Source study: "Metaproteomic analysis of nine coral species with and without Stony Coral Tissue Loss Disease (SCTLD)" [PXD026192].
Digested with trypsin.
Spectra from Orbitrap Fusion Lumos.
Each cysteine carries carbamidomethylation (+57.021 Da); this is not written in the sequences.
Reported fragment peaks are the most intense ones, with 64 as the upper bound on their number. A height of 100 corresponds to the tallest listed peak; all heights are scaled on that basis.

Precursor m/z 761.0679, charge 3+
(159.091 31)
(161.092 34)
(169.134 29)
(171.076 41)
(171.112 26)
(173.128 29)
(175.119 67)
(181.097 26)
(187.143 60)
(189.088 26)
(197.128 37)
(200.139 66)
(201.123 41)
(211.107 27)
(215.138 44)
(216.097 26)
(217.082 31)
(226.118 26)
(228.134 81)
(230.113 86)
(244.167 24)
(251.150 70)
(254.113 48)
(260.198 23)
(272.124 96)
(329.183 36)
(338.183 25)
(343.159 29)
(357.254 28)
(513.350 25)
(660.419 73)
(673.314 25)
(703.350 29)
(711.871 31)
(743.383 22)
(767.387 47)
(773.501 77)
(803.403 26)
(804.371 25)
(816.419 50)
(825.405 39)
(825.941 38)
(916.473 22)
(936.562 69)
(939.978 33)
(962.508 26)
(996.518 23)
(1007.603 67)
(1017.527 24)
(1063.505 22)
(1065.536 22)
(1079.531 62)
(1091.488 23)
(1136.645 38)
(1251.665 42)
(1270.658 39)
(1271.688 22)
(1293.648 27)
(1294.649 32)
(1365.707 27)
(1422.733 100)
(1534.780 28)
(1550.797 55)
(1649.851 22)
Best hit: TSTITQVQGNDEAYIFRPLK (confidence 0.99)
Molecular formula: C101H161N27O33 | Calculated monoisotopic mass: 2280.1750 Da | Share of listed intensity explained: 58% | Bonds covered: 16 of 19 | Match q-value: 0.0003 | Precursor neutral mass: 2280.182 Da | Order not fixed by the main ion series: T1-S2, T5-Q6, L19-K20
Explained peaks: [(1422.733, "y12"), (272.124, "b3-H2O"), (230.113, "internal-TQ"), (228.134, "internal-QV"), (773.501, "y6"), (660.419, "y5"), (936.562, "y7"), (1007.603, "y8"), (200.139, "internal-QV-CO"), (187.143, "internal-TI-CO"), (1550.797, "y13"), (816.419, "y14-H2O²⁺"), (767.387, "y13-NH3²⁺"), (215.138, "internal-TI"), (1251.665, "y10"), (171.076, "b2-H2O"), (1136.645, "y9"), (197.128, "internal-TI-H2O"), (329.183, "internal-TQV"), (161.092, "a2"), (939.978, "y16²⁺"), (711.871, "y12²⁺"), (703.350, "y12-NH3²⁺"), (357.254, "y3"), (1365.707, "y11"), (189.088, "b2"), (513.350, "y4"), (260.198, "y2"), (996.518, "y17²⁺"), (916.473, "b9"), (1649.851, "y14")]